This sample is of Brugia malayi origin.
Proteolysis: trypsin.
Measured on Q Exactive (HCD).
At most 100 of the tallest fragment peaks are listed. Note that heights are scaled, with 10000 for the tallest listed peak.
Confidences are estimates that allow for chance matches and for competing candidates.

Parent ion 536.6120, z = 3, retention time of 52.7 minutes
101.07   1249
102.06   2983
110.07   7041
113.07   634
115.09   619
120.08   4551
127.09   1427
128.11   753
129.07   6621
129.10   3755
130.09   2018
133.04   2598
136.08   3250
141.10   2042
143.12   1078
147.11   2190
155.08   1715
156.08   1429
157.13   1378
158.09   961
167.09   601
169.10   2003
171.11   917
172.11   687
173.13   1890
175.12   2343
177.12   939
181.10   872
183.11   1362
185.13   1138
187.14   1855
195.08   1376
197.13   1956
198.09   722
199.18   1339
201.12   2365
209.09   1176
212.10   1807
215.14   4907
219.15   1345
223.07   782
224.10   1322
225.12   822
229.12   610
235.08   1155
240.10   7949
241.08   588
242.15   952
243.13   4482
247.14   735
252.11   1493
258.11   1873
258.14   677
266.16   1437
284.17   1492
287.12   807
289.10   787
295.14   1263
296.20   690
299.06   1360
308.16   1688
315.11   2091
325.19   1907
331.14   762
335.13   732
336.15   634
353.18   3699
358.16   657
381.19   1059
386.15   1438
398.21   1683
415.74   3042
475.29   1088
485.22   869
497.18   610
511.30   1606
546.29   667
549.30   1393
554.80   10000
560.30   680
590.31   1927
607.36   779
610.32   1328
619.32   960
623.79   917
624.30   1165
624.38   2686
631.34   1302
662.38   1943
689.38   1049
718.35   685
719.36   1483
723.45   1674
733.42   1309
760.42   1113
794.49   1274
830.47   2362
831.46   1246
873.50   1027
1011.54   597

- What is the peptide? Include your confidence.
  - EQLEPGC(cam)AVLLNHK: 99%

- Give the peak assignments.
  101.07 Q immonium
102.06 a1
110.07 H immonium
129.10 y1-H2O
130.09 y1-NH3
133.04 C(cam) immonium
147.11 y1
240.10 b2-H2O
241.08 b2-NH3
258.11 b2
266.16 y2-H2O
284.17 y2
289.10 internal GC(cam)A
315.11 internal PGC(cam)
331.14 internal C(cam)AV
353.18 b3-H2O
381.19 y3-NH3
386.15 internal PGC(cam)A
398.21 y3
485.22 internal PGC(cam)AV
511.30 y4
546.29 y10-NH3²⁺
554.80 y10²⁺
607.36 y5-NH3
610.32 y11-H2O²⁺
619.32 y11²⁺
624.38 y5
723.45 y6
794.49 y7
1011.54 y9

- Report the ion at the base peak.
  That peak, m/z 554.80, is y10²⁺: the last 10 residues (PGCAVLLNHK), charge 2+.